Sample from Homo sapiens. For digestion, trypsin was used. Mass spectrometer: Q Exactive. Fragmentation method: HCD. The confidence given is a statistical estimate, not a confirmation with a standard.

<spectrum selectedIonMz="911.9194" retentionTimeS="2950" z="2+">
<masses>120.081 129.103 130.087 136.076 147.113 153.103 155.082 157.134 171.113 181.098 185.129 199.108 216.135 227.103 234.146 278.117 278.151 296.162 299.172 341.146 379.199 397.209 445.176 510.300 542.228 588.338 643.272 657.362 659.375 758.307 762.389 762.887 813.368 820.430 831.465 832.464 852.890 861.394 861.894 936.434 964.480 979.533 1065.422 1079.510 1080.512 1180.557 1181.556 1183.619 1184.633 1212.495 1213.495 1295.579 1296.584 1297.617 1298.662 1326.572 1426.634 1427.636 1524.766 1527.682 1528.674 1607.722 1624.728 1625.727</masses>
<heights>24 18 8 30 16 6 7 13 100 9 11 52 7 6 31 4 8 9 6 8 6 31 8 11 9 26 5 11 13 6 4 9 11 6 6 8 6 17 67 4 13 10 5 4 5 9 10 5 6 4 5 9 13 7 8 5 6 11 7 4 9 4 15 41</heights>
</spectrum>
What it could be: {"TPPTMDTDGSYFLYSK": "almost certain, 99%"}
PTMs: none
Calculated mass: 1821.8131 Da
Mass error: +6.1 ppm
Share of listed intensity explained: 58%
Cleavages seen: 13 of 15
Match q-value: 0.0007
Peptide ends: one end was not made by the enzyme
Ions assigned: 120.081 is Imm-F; 129.103 is y1-H2O; 130.087 is y1-NH3; 136.076 is Imm-Y; 147.113 is y1; 171.113 is a2; 181.098 is b2-H2O; 199.108 is b2; 216.135 is y2-H2O; 234.146 is y2; 278.151 is b3-H2O; 296.162 is b3; 379.199 is b4-H2O; 397.209 is b4; 445.176 is internal PTMD; 542.228 is internal PPTMD; 643.272 is b6; 657.362 is y5; 820.430 is y6; 861.394 is y15(2+); 964.480 is y8; 1079.510 is y9; 1080.512 is y9 M+1; 1180.557 is y10; 1181.556 is y10 M+1; 1295.579 is y11; 1296.584 is y11 M+1; 1426.634 is b13; 1527.682 is y13; 1624.728 is y14